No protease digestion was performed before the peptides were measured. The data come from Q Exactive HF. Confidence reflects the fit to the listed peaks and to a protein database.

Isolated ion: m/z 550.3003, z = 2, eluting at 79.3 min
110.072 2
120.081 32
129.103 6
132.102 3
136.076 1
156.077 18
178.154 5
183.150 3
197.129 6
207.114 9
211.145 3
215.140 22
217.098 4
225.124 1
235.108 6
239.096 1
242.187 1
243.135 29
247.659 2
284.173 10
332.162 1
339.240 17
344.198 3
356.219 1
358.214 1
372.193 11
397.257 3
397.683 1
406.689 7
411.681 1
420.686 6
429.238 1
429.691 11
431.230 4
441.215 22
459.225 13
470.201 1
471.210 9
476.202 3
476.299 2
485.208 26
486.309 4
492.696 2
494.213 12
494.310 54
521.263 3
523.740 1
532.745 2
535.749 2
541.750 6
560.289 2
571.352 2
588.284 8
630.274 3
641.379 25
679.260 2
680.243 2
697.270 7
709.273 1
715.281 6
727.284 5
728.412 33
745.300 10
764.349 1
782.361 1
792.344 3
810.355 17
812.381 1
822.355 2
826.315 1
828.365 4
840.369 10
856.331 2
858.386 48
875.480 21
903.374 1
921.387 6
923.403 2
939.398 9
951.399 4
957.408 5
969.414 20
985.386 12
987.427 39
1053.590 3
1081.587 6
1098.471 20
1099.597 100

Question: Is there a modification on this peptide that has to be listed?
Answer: Yes, the peptide has cyclisation to pyroglutamate on the N-terminus.

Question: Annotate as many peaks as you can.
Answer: 156.077 [y1 +H] | 284.173 [y2 +K] | 397.257 [y3 +I] | 494.310 [y4 +P] | 247.659 [y4(2+)] | 641.379 [y5 +F] | 728.412 [y6 +S] | 875.480 [y7 +F] | 225.124 [b2 +[Gln->pyro-Glu]-QL] | 372.193 [b3 +F] | 459.225 [b4 +S] | 476.299 [y4-H2O] | 429.238 [y7-H2O(2+)] | 207.114 [b2-H2O] | 441.215 [b4-H2O] | 588.284 [b5-H2O] | 197.129 [a2] | 344.198 [a3] | 431.230 [a4] | 1099.597 [precursor] | 332.162 [int. SFP] | 339.240 [int. PIK] | 358.214 [int. FPI] | 486.309 [int. FPIK] | 110.072 [imm. H] | 120.081 [imm. F]

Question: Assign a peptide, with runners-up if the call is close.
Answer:
1) [Gln->pyro-Glu]-QLFSFPIKH: secure, 99%